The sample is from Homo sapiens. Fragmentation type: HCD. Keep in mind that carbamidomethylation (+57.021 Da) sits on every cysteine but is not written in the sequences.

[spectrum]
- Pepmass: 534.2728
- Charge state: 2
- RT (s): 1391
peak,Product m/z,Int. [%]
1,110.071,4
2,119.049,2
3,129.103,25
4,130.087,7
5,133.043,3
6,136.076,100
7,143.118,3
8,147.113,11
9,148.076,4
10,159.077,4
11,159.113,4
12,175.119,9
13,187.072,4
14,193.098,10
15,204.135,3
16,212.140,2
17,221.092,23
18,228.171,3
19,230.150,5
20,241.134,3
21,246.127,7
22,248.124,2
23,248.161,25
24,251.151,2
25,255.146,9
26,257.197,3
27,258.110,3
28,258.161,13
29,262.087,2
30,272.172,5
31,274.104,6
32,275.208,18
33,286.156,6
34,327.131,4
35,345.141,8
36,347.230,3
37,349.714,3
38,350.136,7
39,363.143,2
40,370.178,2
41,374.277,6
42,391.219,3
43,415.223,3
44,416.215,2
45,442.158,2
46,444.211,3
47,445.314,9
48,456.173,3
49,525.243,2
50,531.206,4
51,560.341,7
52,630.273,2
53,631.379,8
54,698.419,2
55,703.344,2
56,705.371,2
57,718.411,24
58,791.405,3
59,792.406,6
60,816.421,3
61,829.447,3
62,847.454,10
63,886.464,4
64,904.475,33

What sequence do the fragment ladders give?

In neutral form, the 2+ precursor at m/z 534.2728 has a mass of 1066.531 Da.

y series, C-terminal end first, starting from the mass of water plus a proton (19.018):
y1 147.113: +128.095 = K
y2 275.208: +128.095 = K
y3 374.277: +99.069 = V
y4 445.314: +71.037 = A
y5 560.341: +115.027 = D
y6 631.379: +71.038 = A
y7 718.411: +87.032 = S
y8 847.454: +129.043 = E
y9 904.475: +57.021 = G
The last y ion falls 163.06 short of MH+, which corresponds to Y

b ions in order from the N-terminus, measured from a proton (1.007):
b2 221.092: +220.085 = possibly G + Y
b3 350.136: +129.044 = E

The matched sequence, YGESADAVKK, has a theoretical mass of 1066.529 Da.

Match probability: 99%
Fragment assignments: [(129.103, "y1-18"), (130.087, "y1-17"), (136.076, "imm(Y)"), (147.113, "y1"), (159.077, "internal SA"), (187.072, "internal GE"), (193.098, "a2"), (221.092, "b2"), (228.171, "internal VK"), (257.197, "y2-18"), (258.110, "internal ADA"), (274.104, "internal GES"), (275.208, "y2"), (345.141, "internal GESA"), (350.136, "b3"), (374.277, "y3"), (415.223, "y8-18(2+)"), (445.314, "y4"), (560.341, "y5"), (631.379, "y6"), (718.411, "y7"), (829.447, "y8-18"), (847.454, "y8"), (886.464, "y9-18"), (904.475, "y9")]